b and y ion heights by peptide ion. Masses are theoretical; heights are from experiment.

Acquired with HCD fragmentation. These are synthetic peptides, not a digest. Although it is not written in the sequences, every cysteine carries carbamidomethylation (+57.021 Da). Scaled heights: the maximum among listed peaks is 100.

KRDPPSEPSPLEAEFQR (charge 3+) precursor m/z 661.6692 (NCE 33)
175.119 (int. 21.9) <y1>;
249.145 (int. 2.0) <b4²⁺>;
285.203 (int. 3.4) <b2>;
297.672 (int. 2.4) <b5²⁺>;
303.178 (int. 3.2) <y2>;
341.188 (int. 4.0) <b6²⁺>;
400.230 (int. 43.4) <b3>;
405.709 (int. 13.2) <b7²⁺>;
450.246 (int. 15.6) <y3>;
454.235 (int. 14.8) <b8²⁺>;
495.256 (int. 53.2) <y8²⁺>;
497.283 (int. 6.2) <b4>;
497.751 (int. 17.4) <b9²⁺>;
538.772 (int. 4.5) <y9²⁺>;
546.278 (int. 4.5) <b10²⁺>;
579.289 (int. 17.2) <y4>;
587.299 (int. 8.1) <y10²⁺>;
594.336 (int. 2.3) <b5>;
602.820 (int. 4.5) <b11²⁺>;
650.326 (int. 47.2) <y5>;
651.820 (int. 0.7) <y11²⁺>;
667.341 (int. 9.0) <b12²⁺>;
681.368 (int. 7.0) <b6>;
695.336 (int. 1.2) <y12²⁺>;
702.859 (int. 1.4) <b13²⁺>;
779.368 (int. 79.2) <y6>;
792.389 (int. 15.9) <y14²⁺>;
810.410 (int. 77.6) <b7>;
892.452 (int. 40.8) <y7>;
907.463 (int. 2.6) <b8>;
927.953 (int. 1.0) <y16²⁺>;
989.505 (int. 100.0) <y8>;
994.495 (int. 18.0) <b9>;
1076.537 (int. 24.4) <y9>;
1173.590 (int. 30.8) <y10>;
1204.632 (int. 1.3) <b11>;
1389.664 (int. 2.2) <y12>

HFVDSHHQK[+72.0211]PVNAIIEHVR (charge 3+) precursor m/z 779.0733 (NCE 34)
175.119 (int. 33.1) <y1>;
285.135 (int. 46.6) <b2>;
411.246 (int. 14.9) <y3>;
430.694 (int. 15.8) <b7²⁺>;
494.723 (int. 23.9) <b8²⁺>;
499.230 (int. 10.1) <b4>;
540.289 (int. 9.6) <y4>;
586.262 (int. 12.8) <b5>;
594.781 (int. 40.4) <b9²⁺>;
643.307 (int. 6.7) <b10²⁺>;
653.373 (int. 15.4) <y5>;
723.321 (int. 16.0) <b6>;
749.863 (int. 6.0) <b12²⁺>;
766.457 (int. 10.7) <y6>;
785.381 (int. 12.1) <b13²⁺>;
806.950 (int. 16.4) <y13²⁺>;
837.494 (int. 9.3) <y7>;
918.995 (int. 9.4) <y15²⁺>;
951.537 (int. 28.4) <y8>;
988.438 (int. 10.9) <b8>;
1026.043 (int. 23.6) <y17²⁺>;
1050.605 (int. 6.0) <y9>;
1099.577 (int. 21.4) <y18²⁺>;
1147.658 (int. 100.0) <y10>;
1188.554 (int. 9.9) <b9>;
1347.774 (int. 27.9) <y11>;
1475.833 (int. 21.1) <y12>

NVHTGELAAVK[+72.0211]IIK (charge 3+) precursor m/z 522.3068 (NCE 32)
147.113 (int. 100.0) <y1>;
187.144 (int. 17.1) <y3²⁺>;
214.119 (int. 11.1) <b2>;
260.197 (int. 32.4) <y2>;
336.736 (int. 19.4) <y5²⁺>;
372.255 (int. 11.3) <y6²⁺>;
373.281 (int. 7.6) <y3>;
376.190 (int. 22.5) <b7²⁺>;
407.773 (int. 3.3) <y7²⁺>;
452.225 (int. 14.0) <b4>;
509.247 (int. 8.7) <b5>;
573.397 (int. 51.8) <y4>;
596.820 (int. 5.7) <b11²⁺>;
638.289 (int. 57.6) <b6>;
653.362 (int. 1.9) <b12²⁺>;
672.465 (int. 46.0) <y5>;
743.503 (int. 73.8) <y6>;
751.373 (int. 52.2) <b7>;
814.540 (int. 32.7) <y7>;
822.410 (int. 37.9) <b8>;
893.448 (int. 31.1) <b9>;
992.516 (int. 5.1) <b10>

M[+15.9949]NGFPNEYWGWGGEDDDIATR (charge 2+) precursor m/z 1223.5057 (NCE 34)
175.119 (int. 100.0) <y1>;
262.086 (int. 44.0) <b2>;
319.107 (int. 71.2) <b3>;
806.314 (int. 30.8) <b7>;
1640.698 (int. 96.4) <y14>

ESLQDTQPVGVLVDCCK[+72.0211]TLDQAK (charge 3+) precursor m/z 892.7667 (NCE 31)
147.113 (int. 100.0) <y1>;
217.082 (int. 32.0) <b2>;
218.150 (int. 33.2) <y2>;
330.166 (int. 22.7) <b3>;
346.208 (int. 28.7) <y3>;
438.245 (int. 4.6) <y7²⁺>;
458.225 (int. 24.8) <b4>;
461.235 (int. 57.5) <y4>;
573.251 (int. 12.3) <b5>;
574.320 (int. 19.1) <y5>;
674.299 (int. 39.3) <b6>;
675.367 (int. 49.9) <y6>;
802.358 (int. 25.9) <b7>;
811.400 (int. 0.4) <y13²⁺>;
875.483 (int. 61.1) <y7>;
889.445 (int. 4.8) <y15²⁺>;
998.479 (int. 2.3) <b9>;
1035.514 (int. 2.3) <y8>;
1055.500 (int. 38.2) <b10>;
1108.532 (int. 2.3) <b19²⁺>;
1154.569 (int. 17.6) <b11>;
1166.046 (int. 3.9) <b20²⁺>;
1195.545 (int. 2.6) <y9>;
1230.609 (int. 4.3) <y21²⁺>;
1267.653 (int. 3.3) <b12>;
1366.721 (int. 7.5) <b13>;
1522.724 (int. 0.3) <y12>;
1641.779 (int. 1.7) <b15>

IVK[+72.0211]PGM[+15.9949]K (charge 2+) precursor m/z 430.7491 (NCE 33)
147.113 (int. 6.4) <y1>;
213.160 (int. 12.0) <b2>;
224.615 (int. 0.7) <y4²⁺>;
294.148 (int. 9.5) <y2>;
324.673 (int. 7.6) <y5²⁺>;
351.170 (int. 14.5) <y3>;
374.207 (int. 3.4) <y6²⁺>;
413.276 (int. 6.8) <b3>;
448.222 (int. 100.0) <y4>;
648.339 (int. 39.7) <y5>;
747.407 (int. 11.1) <y6>

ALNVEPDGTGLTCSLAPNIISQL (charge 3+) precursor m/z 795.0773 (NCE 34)
132.102 (int. 12.1) <y1>;
185.128 (int. 34.4) <b2>;
260.160 (int. 14.8) <y2>;
299.171 (int. 100.0) <b3>;
347.193 (int. 19.5) <y3>;
398.240 (int. 39.2) <b4>;
460.277 (int. 7.9) <y4>;
527.282 (int. 42.1) <b5>;
739.362 (int. 4.1) <b7>;
784.456 (int. 33.2) <y7>;
855.493 (int. 11.1) <y8>;
897.431 (int. 10.1) <b9>;
954.453 (int. 20.3) <b10>;
1067.537 (int. 13.2) <b11>;
1168.584 (int. 8.0) <b12>;
1415.647 (int. 6.8) <b14>;
1599.768 (int. 11.4) <b16>

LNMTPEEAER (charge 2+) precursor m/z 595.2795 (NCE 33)
175.119 (int. 5.9) <y1>;
228.134 (int. 40.3) <b2>;
304.162 (int. 0.8) <y2>;
317.146 (int. 0.3) <y5²⁺>;
359.175 (int. 6.1) <b3>;
365.672 (int. 11.4) <y6²⁺>;
375.199 (int. 5.1) <y3>;
416.196 (int. 1.9) <y7²⁺>;
460.222 (int. 2.6) <b4>;
504.241 (int. 7.7) <y4>;
633.284 (int. 4.9) <y5>;
730.337 (int. 100.0) <y6>;
815.360 (int. 0.2) <b7>;
831.384 (int. 28.5) <y7>;
962.425 (int. 36.3) <y8>;
1076.468 (int. 8.0) <y9>

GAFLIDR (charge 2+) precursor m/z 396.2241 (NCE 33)
129.066 (int. 11.3) <b2>;
175.119 (int. 79.4) <y1>;
276.134 (int. 13.7) <b3>;
290.146 (int. 18.0) <y2>;
332.195 (int. 0.9) <y5²⁺>;
403.230 (int. 100.0) <y3>;
516.314 (int. 85.9) <y4>;
663.382 (int. 35.8) <y5>

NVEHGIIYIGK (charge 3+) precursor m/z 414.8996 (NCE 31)
147.113 (int. 48.7) <y1>;
204.134 (int. 87.8) <y2>;
214.119 (int. 23.6) <b2>;
240.614 (int. 4.5) <b4²⁺>;
240.644 (int. 12.9) <y4²⁺>;
297.186 (int. 8.8) <y5²⁺>;
317.218 (int. 53.5) <y3>;
450.769 (int. 15.6) <y8²⁺>;
480.282 (int. 100.0) <y4>;
515.290 (int. 2.3) <y9²⁺>;
520.282 (int. 13.1) <b9²⁺>;
537.242 (int. 5.4) <b5>;
564.824 (int. 9.7) <y10²⁺>;
593.366 (int. 10.3) <y5>;
650.326 (int. 7.1) <b6>;
706.450 (int. 9.2) <y6>;
763.410 (int. 7.1) <b7>;
763.471 (int. 18.1) <y7>

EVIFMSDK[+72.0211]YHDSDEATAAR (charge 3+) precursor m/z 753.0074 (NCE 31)
175.119 (int. 36.5) <y1>;
229.118 (int. 100.0) <b2>;
246.156 (int. 4.7) <y2>;
317.193 (int. 10.5) <y3>;
342.202 (int. 25.4) <b3>;
418.241 (int. 12.3) <y4>;
468.207 (int. 2.4) <y9²⁺>;
489.271 (int. 10.7) <b4>;
489.278 (int. 10.7) <y5>;
536.736 (int. 24.1) <y10²⁺>;
618.268 (int. 12.6) <y11²⁺>;
618.321 (int. 13.1) <y6>;
620.311 (int. 13.5) <b5>;
707.343 (int. 13.6) <b6>;
718.326 (int. 22.7) <y12²⁺>;
733.348 (int. 3.1) <y7>;
775.840 (int. 11.9) <y13²⁺>;
819.356 (int. 61.5) <y14²⁺>;
820.380 (int. 39.5) <y8>;
884.872 (int. 86.4) <b14²⁺>;
884.876 (int. 86.4) <y15²⁺>;
935.406 (int. 22.2) <y9>;
958.410 (int. 45.1) <y16²⁺>;
1014.952 (int. 1.6) <y17²⁺>;
1064.486 (int. 6.4) <y18²⁺>;
1072.465 (int. 19.1) <y10>;
1235.529 (int. 17.7) <y11>;
1639.694 (int. 3.8) <b13>

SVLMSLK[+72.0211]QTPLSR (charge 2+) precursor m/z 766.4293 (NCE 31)
175.119 (int. 24.8) <y1>;
187.108 (int. 100.0) <b2>;
262.151 (int. 14.5) <y2>;
300.192 (int. 84.4) <b3>;
351.201 (int. 4.9) <y6²⁺>;
375.235 (int. 4.4) <y3>;
416.236 (int. 0.2) <b7²⁺>;
431.232 (int. 7.1) <b4>;
451.259 (int. 4.7) <y7²⁺>;
472.288 (int. 58.2) <y4>;
507.801 (int. 2.4) <y8²⁺>;
518.264 (int. 4.5) <b5>;
551.317 (int. 4.3) <y9²⁺>;
573.336 (int. 34.8) <y5>;
616.837 (int. 3.2) <y10²⁺>;
631.348 (int. 1.2) <b6>;
673.379 (int. 2.3) <y11²⁺>;
679.373 (int. 2.8) <b12²⁺>;
701.394 (int. 54.0) <y6>;
831.464 (int. 1.6) <b7>;
901.510 (int. 53.8) <y7>;
959.523 (int. 3.5) <b8>;
1014.594 (int. 33.6) <y8>;
1060.571 (int. 2.7) <b9>;
1101.626 (int. 78.4) <y9>;
1232.667 (int. 32.9) <y10>;
1345.751 (int. 5.5) <y11>

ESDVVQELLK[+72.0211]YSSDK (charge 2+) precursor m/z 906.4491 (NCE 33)
147.113 (int. 21.4) <y1>;
217.082 (int. 12.5) <b2>;
262.140 (int. 16.7) <y2>;
332.109 (int. 96.6) <b3>;
349.172 (int. 29.2) <y3>;
431.177 (int. 45.0) <b4>;
436.204 (int. 65.8) <y4>;
530.246 (int. 7.7) <b5>;
599.267 (int. 100.0) <y5>;
787.347 (int. 9.6) <b7>;
799.383 (int. 75.4) <y6>;
912.467 (int. 60.4) <y7>;
1025.551 (int. 48.7) <y8>;
1154.594 (int. 69.6) <y9>;
1282.652 (int. 87.5) <y10>;
1381.721 (int. 73.7) <y11>